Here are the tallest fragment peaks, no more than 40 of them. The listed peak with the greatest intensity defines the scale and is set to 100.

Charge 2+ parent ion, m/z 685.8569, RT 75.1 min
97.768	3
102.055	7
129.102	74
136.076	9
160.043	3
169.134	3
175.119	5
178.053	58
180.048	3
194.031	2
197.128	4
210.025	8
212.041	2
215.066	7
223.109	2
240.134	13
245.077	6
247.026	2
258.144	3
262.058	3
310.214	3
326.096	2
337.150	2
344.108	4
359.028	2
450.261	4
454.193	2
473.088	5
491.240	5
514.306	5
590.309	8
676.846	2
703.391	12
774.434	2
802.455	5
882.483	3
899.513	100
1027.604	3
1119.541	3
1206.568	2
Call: [+42.0106]-GDEKPVIVMANR [very high, 99%]
Mods: acetylation on the N-terminus
Theoretical neutral mass: 1369.7024 Da
Precursor mass error: -2.3 ppm
Bond coverage: 8 of 11
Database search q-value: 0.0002
Species: Arabidopsis thaliana
Annotation:
97.768	3 <?>
102.055	7 <immonium E>
129.102	74 <?>
136.076	9 <?>
160.043	3 <?>
169.134	3 <internal-PV-CO>
175.119	5 <y1+>
178.053	58 <?>
180.048	3 <?>
194.031	2 <?>
197.128	4 <internal-PV>
210.025	8 <?>
212.041	2 <?>
215.066	7 <b2+>
223.109	2 <?>
240.134	13 <internal-EK-H2O>
245.077	6 <internal-DE>
247.026	2 <?>
258.144	3 <internal-EK>
262.058	3 <?>
310.214	3 <internal-PVI>
326.096	2 <b3-H2O+>
337.150	2 <?>
344.108	4 <b3+>
359.028	2 <?>
450.261	4 <y8++>
454.193	2 <b4-H2O+>
473.088	5 <?>
491.240	5 <y4+>
514.306	5 <y9++>
590.309	8 <y5+>
676.846	2 <parent-H2O++>
703.391	12 <y6+>
774.434	2 <?>
802.455	5 <y7+>
882.483	3 <y8-NH3+>
899.513	100 <y8+>
1027.604	3 <y9+>
1119.541	3 <?>
1206.568	2 <?>

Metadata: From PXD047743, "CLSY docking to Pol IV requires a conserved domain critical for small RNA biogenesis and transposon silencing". organism=Arabidopsis thaliana. Sample details: material: flowers, immunoprecipitated. Digested with trypsin. Instrument = Q Exactive.